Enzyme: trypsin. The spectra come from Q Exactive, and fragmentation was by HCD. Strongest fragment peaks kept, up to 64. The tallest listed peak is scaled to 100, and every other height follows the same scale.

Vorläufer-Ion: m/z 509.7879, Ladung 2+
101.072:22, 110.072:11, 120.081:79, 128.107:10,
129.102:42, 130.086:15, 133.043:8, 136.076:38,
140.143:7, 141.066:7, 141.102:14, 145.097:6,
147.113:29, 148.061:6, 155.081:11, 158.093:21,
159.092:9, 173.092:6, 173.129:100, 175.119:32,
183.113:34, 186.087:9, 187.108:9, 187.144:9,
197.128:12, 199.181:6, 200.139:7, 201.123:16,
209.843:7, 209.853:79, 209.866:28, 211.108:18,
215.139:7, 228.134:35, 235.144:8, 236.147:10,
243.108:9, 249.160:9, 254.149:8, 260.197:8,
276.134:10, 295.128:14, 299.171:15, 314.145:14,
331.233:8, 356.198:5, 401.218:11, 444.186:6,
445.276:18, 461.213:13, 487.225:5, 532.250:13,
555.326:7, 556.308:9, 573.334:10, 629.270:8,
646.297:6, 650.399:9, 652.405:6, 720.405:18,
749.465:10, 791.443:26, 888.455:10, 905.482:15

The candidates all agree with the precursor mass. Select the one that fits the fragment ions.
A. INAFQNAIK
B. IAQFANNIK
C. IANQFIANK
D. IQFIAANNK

A, which is INAFQNAIK. Per candidate, the matched b and y ions number 10 for A, 3 for B, 5 for C and 3 for D.

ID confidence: near certain, 99%
Ion assignments: {"immonium F": 120.081, "y(1)-H2O": 129.102, "b(2)": 228.134, "y(1)": 147.113, "y(7)": 791.443, "immonium Q": 101.072, "b(2)-NH3": 211.108, "y(6)": 720.405, "y(4)": 445.276, "b(3)": 299.171, "y(8)": 905.482, "y(1)-NH3": 130.086, "int QNA": 314.145, "int NAFQ": 461.213, "y(8)-NH3": 888.455, "y(5)": 573.334, "y(5)-NH3": 556.308, "y(2)": 260.197, "y(3)": 331.233, "a(2)": 200.139}